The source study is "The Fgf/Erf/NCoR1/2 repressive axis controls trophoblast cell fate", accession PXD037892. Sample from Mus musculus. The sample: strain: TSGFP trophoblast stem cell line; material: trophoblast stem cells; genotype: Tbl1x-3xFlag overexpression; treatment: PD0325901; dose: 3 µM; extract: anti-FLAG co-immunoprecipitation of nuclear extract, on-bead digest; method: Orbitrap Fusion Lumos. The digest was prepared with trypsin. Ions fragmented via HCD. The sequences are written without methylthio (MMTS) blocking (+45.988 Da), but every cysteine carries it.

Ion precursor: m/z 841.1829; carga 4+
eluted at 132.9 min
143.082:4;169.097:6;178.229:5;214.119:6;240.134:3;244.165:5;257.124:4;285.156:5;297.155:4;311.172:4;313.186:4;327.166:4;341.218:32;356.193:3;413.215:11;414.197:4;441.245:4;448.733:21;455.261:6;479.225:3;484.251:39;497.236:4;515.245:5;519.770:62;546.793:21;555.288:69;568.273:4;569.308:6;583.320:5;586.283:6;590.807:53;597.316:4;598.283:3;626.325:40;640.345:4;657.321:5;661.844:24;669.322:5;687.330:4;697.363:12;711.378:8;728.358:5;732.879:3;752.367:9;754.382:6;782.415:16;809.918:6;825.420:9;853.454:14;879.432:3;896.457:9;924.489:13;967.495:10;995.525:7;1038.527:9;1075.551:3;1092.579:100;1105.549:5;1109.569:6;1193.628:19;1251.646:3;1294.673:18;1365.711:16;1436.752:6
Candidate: LAQQQANAAAAAAAAAATATSTAATTPAAAAQQNPPK (confident)
Chemical formula: C140H233N45O51 | Intensity explained: 49% | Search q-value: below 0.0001 | Order not shown by the fragments: L1-Q3, A15-T22, P36-K37
Fragment assignments: 1092.58: y(11), 341.22: y(3), 546.79: y(11)²⁺, 1193.63: y(12), 1294.67: y(13), 782.42: y(7), 1365.71: y(14), 853.45: y(8), 924.49: y(9), 967.50: b(10), 896.46: b(9), 1038.53: b(11), 825.42: b(8), 711.38: y(6), 995.53: y(10), 754.38: b(7), 214.12: int. AAA, 455.26: y(4), 569.31: b(5), 169.10: int. PA, 1436.75: y(15), 1109.57: b(12), 244.17: y(2), 583.32: y(5), 285.16: int. AAAA, 311.17: int. PAAA, 143.08: int. AA, 313.19: b(3), 640.35: b(6), 441.25: b(4), 597.32: y(12)²⁺, 257.12: int. QQ, 879.43: b(9)-NH3, 1251.65: b(14), 240.13: int. PAA, 356.19: y(6)²⁺, 1075.55: y(11)-NH3